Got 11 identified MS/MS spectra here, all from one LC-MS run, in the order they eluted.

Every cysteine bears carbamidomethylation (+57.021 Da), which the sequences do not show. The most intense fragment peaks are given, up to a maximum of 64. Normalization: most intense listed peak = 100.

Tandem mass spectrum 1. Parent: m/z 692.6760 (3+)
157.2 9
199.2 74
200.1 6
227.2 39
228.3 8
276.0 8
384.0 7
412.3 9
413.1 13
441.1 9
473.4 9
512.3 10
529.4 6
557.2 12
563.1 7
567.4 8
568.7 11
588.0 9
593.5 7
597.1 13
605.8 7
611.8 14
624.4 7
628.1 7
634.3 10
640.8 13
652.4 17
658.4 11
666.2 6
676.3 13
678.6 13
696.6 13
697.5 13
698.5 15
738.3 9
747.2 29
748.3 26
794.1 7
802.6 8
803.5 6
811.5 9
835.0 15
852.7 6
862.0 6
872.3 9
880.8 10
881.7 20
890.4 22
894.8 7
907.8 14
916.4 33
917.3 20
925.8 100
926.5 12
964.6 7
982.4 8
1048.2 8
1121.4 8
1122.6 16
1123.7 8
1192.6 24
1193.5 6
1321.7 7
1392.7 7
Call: LLAGTQTAQAGTSQGYDHTR [0.90]
Calculated mass: 2075.0032 Da
Intensity explained: 45%
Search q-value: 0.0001
Annotation:
ion	m/z
y1-H2O	157.2
a2	199.2
b2	227.2
y2	276.0
y3	413.1
y12(3+)	441.1
b12(2+)	557.2
b6-NH3	567.4
y11(2+)	597.1
y13(2+)	696.6
y14(2+)	747.2
y18-H2O(2+)	916.4
y18(2+)	925.8
y19(2+)	982.4
y10	1121.4
y11	1192.6
y11 M+1	1193.5

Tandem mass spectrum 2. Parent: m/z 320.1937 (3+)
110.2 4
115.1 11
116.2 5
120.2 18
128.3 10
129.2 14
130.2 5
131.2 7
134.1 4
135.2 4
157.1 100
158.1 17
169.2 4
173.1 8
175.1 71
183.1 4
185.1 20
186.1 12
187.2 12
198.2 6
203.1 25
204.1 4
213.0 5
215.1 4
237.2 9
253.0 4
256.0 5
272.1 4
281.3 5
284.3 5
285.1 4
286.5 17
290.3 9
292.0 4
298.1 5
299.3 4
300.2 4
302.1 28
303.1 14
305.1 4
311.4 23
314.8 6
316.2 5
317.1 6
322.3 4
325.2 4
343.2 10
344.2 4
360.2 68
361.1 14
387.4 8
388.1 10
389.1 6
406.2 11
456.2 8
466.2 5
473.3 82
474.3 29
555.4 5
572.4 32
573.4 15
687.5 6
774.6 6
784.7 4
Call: ALSDVLGKR [0.99]
Calculated mass: 957.5607 Da
Intensity explained: 58%
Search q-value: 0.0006
Annotation:
ion	m/z
a2 or y1-H2O	157.1
y1	175.1
b2	185.1
y4(2+)	237.2
b3	272.1
y5(2+)	286.5
b6(2+)	300.2
y3-NH3	343.2
y3	360.2
y3 M+1	361.1
y7(2+)	388.1
y4	473.3
y4 M+1	474.3
y5-NH3	555.4
y5	572.4
y5 M+1	573.4
y6	687.5
y7	774.6

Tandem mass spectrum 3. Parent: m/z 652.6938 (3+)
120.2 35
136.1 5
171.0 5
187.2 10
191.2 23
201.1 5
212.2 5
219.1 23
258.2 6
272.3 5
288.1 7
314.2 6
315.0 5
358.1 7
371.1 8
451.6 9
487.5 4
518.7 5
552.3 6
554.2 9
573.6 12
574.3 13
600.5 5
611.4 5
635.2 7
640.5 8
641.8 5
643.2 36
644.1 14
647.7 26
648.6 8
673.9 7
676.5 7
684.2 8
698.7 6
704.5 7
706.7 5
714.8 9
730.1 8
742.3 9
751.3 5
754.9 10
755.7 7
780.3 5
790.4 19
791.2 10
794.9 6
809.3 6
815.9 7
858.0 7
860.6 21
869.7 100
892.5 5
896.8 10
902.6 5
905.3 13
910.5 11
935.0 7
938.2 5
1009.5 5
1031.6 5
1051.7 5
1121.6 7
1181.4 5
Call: FAGTATLAIVSDRVHEIR [0.99]
Calculated mass: 1955.0589 Da
Intensity explained: 51%
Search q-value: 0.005
Annotation:
ion	m/z
F immonium	120.2
a2	191.2
b2-H2O	201.1
b2	219.1
y2	288.1
y4	554.2
b12(2+)	574.3
b13-H2O(2+)	643.2
y11(2+)	647.7
y12(2+)	704.5
y13(2+)	754.9
y14(2+)	790.4
y16-H2O(2+)	860.6
y16(2+)	869.7
y17(2+)	905.3

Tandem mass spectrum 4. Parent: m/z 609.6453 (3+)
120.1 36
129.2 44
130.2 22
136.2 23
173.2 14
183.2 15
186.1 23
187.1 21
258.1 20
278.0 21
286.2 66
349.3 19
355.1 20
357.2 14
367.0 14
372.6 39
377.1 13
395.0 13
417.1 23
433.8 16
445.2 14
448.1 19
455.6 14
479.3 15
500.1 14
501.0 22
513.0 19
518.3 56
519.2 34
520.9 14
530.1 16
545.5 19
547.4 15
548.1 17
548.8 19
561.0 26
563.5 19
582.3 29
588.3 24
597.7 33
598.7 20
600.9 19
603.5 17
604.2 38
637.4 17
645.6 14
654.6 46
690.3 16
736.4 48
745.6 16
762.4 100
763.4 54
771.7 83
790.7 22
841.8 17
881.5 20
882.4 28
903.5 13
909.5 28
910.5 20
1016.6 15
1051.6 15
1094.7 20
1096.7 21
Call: DGIAYNVGKFPFTANGR [0.99]
Calculated mass: 1825.9111 Da
Intensity explained: 43%
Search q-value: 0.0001
Annotation:
ion	m/z
F immonium	120.1
Y immonium	136.2
b2	173.2
a3	258.1
b3	286.2
b4	357.2
y8(2+)	455.6
y5	518.3
y10(2+)	548.1
y11(2+)	597.7
y12(2+)	654.6
y13(2+)	736.4
y7	762.4
y7 M+1	763.4
y14(2+)	771.7
y8	909.5
y8 M+1	910.5
y10	1094.7

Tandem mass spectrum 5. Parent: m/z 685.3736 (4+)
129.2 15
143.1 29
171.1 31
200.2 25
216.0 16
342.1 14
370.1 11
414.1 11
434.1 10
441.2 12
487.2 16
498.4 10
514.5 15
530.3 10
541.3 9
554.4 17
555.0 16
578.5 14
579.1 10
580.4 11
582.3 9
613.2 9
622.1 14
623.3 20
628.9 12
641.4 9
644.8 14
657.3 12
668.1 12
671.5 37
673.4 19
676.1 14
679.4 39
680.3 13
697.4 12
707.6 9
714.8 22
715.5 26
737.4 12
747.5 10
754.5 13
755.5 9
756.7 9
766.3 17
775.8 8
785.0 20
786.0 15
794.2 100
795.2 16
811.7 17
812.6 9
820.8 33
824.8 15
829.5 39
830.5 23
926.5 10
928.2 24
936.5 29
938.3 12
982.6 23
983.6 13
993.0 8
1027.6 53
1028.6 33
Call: GIAQGDVILDVAGTSVSKPSEVQAQIR [0.99]
Calculated mass: 2737.4610 Da
Intensity explained: 42%
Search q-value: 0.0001
Annotation:
ion	m/z
a2	143.1
b2	171.1
b4	370.1
y4	487.2
y10(2+)	578.5
b7-H2O	623.3
b7	641.4
y12(2+)	671.5
b8-NH3	737.4
b8	754.5
y15(2+)	794.2
y16(2+)	829.5
y18(2+)	936.5
b10	982.6
b10 M+1	983.6
y19(2+)	993.0
y9	1027.6
y9 M+1	1028.6

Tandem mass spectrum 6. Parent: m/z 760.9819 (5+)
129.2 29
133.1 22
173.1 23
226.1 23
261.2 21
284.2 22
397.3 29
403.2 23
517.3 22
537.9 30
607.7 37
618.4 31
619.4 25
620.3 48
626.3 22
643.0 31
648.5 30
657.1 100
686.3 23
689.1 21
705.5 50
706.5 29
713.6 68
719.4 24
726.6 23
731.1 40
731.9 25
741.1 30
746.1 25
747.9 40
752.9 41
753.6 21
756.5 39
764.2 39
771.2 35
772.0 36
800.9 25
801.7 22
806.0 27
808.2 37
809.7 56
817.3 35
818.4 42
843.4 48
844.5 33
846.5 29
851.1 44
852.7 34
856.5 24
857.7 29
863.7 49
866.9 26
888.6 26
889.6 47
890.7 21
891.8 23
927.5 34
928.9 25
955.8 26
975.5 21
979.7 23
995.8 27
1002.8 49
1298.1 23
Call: IKEISRGEGADGVIDCVGMEASAGHGLSSVISTLQEK [0.90]
Calculated mass: 3799.8721 Da
Intensity explained: 29%
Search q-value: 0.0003
Annotation:
ion	m/z
y1-H2O	129.2
y4	517.3
b12(2+)	607.7
y5	618.4
b13(2+)	657.1
y6	705.5
y6 M+1	706.5
b14(2+)	713.6
y15(2+)	764.2
b15(2+)	771.2
y7	818.4
b16(2+)	851.1
y25(3+)	863.7
b18(2+)	928.9

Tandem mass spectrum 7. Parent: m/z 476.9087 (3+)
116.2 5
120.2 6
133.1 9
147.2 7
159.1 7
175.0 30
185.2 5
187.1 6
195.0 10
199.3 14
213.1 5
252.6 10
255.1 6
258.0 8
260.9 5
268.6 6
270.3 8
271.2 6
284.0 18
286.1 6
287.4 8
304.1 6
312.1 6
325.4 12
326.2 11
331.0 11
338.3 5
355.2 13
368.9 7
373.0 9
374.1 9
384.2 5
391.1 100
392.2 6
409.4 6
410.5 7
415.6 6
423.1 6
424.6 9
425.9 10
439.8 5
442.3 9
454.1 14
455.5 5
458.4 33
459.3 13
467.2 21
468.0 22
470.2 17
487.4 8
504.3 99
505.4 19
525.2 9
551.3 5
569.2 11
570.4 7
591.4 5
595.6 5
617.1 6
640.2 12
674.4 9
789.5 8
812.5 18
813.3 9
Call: DPAWVADGIISER [0.99]
Calculated mass: 1427.7045 Da
Intensity explained: 50%
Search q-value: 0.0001
Annotation:
ion	m/z
W immonium	159.1
y1	175.0
b2-H2O	195.0
b2	213.1
y4(2+)	252.6
b3	284.0
y2-H2O	286.1
y2	304.1
y3	391.1
y3 M+1	392.2
b4	470.2
y4	504.3
y4 M+1	505.4
b5	569.2
b6	640.2
y6	674.4
y7	789.5
b8	812.5
b8 M+1	813.3

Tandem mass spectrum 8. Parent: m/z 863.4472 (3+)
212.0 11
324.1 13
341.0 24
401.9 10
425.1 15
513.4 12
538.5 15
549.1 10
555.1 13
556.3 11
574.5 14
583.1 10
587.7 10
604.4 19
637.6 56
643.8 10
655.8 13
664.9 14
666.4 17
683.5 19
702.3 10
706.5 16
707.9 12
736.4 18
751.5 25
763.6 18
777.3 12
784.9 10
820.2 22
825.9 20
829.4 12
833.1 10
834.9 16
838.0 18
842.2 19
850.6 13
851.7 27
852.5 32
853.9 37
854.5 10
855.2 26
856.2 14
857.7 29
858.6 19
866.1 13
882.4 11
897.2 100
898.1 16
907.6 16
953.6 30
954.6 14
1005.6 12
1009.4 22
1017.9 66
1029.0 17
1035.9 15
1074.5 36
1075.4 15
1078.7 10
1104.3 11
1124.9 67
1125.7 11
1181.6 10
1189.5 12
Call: NPETLQISGFLDNRPQGFGLTQR [0.99]
Calculated mass: 2587.3143 Da
Intensity explained: 49%
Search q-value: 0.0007
Annotation:
ion	m/z
b2	212.0
b3-NH3	324.1
b3	341.0
b5	555.1
y5	574.5
y11(2+)	637.6
b6-NH3	666.4
b6	683.5
b13-H2O(2+)	706.5
y13(2+)	751.5
b15-H2O(2+)	833.1
b15(2+)	842.2
y15(2+)	853.9
parent-H2O(3+)	857.7
y16(2+)	897.2
y17(2+)	953.6
y18(2+)	1017.9
y19(2+)	1074.5
y20(2+)	1124.9
y21(2+)	1189.5

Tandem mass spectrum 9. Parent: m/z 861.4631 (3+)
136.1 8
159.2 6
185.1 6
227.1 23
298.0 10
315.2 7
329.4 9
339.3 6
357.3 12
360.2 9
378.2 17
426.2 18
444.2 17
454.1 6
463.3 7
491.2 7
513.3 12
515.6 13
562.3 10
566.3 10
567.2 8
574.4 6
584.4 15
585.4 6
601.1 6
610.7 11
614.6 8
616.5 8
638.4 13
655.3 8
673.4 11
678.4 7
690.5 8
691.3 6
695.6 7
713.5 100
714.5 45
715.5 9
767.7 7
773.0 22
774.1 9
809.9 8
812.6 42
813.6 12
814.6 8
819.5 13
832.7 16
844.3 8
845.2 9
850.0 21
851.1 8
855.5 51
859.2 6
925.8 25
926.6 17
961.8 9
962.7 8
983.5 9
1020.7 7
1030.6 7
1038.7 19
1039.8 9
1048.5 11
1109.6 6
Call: ITYIAQEAASPEAQAILVPGDSPLK [0.99]
Calculated mass: 2581.3639 Da
Intensity explained: 58%
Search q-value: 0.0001
Annotation:
ion	m/z
Y immonium	136.1
y3-H2O	339.3
y3	357.3
b3-H2O	360.2
b3	378.2
y4	444.2
b4	491.2
b5	562.3
y6	616.5
y13(2+)	655.3
b13(2+) or b6-NH3	673.4
b6	690.5
y7	713.5
y7 M+1	714.5
b15(2+)	773.0
y8	812.6
y8 M+1	813.6
b7	819.5
parent-H2O(3+)	855.5
y9	925.8
y9 M+1	926.6
b10-H2O	1030.6
y10	1038.7
y10 M+1	1039.8
b10	1048.5
y11	1109.6

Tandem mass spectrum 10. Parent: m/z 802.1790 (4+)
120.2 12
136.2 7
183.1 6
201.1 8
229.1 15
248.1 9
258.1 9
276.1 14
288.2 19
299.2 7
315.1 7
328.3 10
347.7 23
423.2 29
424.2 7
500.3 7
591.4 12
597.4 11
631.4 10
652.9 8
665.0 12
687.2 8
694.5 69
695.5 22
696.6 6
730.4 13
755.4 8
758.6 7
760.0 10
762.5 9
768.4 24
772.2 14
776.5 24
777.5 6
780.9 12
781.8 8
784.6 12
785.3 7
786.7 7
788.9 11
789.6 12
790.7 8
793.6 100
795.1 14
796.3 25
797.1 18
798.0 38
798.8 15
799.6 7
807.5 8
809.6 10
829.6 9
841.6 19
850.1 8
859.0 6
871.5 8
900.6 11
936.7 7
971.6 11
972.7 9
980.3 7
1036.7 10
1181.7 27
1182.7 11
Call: EVVIINNAYGGAPRPIYEDVVELPPPDIR [0.90]
Calculated mass: 3204.6819 Da
Intensity explained: 35%
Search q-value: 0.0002
Annotation:
ion	m/z
Y immonium	136.2
a2	201.1
b2	229.1
y2	288.2
y5(2+)	299.2
b3	328.3
y6(2+)	347.7
b4-H2O	423.2
b4-H2O M+1	424.2
y4	500.3
y5	597.4
y6	694.5
y6 M+1	695.5
b15(2+)	776.5
parent-H2O(4+)	798.0
y7	807.5
y8	936.7
b19(2+)	1036.7

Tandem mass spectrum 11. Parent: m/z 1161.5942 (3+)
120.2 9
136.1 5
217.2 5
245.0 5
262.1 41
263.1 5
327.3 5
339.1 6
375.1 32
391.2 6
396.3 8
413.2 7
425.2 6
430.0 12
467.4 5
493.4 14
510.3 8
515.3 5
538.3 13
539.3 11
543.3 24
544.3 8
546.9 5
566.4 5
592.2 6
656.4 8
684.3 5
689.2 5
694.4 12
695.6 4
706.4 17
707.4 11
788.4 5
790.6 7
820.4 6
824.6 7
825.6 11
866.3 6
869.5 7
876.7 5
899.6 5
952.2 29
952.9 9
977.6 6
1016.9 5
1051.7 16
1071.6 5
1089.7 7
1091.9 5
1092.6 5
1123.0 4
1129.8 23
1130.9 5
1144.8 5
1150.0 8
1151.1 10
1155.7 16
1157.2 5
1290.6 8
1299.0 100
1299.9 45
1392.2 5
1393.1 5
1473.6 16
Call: FNLYYSVPLQGVAQPGVSTGQALDTMEEIAKR [0.90]
Calculated mass: 3481.7552 Da
Intensity explained: 49%
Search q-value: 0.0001
Annotation:
ion	m/z
F immonium	120.2
Y immonium	136.1
b2	262.1
b3	375.1
a4	510.3
b4	538.3
y9(2+)	546.9
b5-NH3	684.3
b6	788.4
y15(2+)	825.6
b7-H2O	869.5
y18(2+) or b18-H2O(2+)	952.2
y8	977.6
y20(2+)	1051.7
y9	1092.6
y22(2+)	1129.8
parent-H2O(3+)	1155.7
y25(2+)	1299.0
y28(2+)	1473.6

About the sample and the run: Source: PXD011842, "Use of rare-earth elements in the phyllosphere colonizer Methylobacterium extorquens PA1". This sample is of Methylorubrum extorquens PA1 origin. The study examines how rare-earth elements such as La3+ regulate methanol dehydrogenases and other proteins in the phyllosphere bacterium Methylobacterium extorquens PA1. Proteomes of bacteria recovered from Arabidopsis thaliana leaves (in planta) were compared with those of bacteria grown on plates, and La3+-regulated proteins were identified in defined media. The sample was digested using trypsin. How were the spectra acquired? On Orbitrap Fusion, using HCD. Fragment m/z values are accurate only to about 0.5.